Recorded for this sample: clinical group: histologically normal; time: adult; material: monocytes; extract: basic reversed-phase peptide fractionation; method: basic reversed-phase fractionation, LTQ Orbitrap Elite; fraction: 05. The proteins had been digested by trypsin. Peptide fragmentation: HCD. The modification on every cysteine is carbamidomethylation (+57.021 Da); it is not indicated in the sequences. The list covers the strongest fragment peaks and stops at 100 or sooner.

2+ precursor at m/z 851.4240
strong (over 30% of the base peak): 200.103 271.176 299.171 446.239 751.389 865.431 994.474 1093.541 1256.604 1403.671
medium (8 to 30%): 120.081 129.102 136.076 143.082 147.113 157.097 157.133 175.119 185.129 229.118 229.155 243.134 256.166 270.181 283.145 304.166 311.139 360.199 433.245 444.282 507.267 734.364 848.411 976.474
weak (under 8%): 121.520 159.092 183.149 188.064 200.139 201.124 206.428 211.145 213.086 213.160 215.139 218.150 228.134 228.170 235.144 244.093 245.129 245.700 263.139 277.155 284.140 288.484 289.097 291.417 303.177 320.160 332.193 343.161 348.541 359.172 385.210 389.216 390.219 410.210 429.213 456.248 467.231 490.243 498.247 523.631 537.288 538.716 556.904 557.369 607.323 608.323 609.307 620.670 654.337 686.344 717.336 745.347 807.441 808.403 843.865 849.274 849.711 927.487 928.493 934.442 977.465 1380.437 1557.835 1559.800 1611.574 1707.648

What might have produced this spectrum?
[Carbamyl]-VGVFYVENPFFGQR
Chance of being right: 0.99

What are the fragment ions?
  175.119 y1 +R
  303.177 y2 +Q
  360.199 y3 +G
  507.267 y4 +F
  654.337 y5 +F
  751.389 y6 +P
  865.431 y7 +N
  994.474 y8 +E
  1093.541 y9 +V
  1256.604 y10 +Y
  1403.671 y11 +F
  143.082 b1 +[Carbamyl]-V
  200.103 b2 +G
  299.171 b3 +V
  446.239 b4 +F
  609.307 b5 +Y
  490.243 y4-NH3
  734.364 y6-NH3
  848.411 y7-NH3
  271.176 a3
  129.102 int GV-CO
  157.097 int GV
  201.124 int VE-CO
  229.118 int VE
  235.144 int YV-CO
  244.093 int EN
  245.129 int PF
  263.139 int YV
  283.145 int FY-CO
  304.166 int GVF
  311.139 int FY
  343.161 int VEN
  359.172 int NPF
  410.210 int VFY
  467.231 int GVFY
  120.081 Imm-F
  136.076 Imm-Y

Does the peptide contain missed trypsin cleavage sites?
It has none.

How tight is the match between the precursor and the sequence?
The expected m/z is 851.4228, making the error +1.4 ppm.

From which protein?
Protein-arginine deiminase type-2 (PADI2, Q9Y2J8), residues 212 to 225.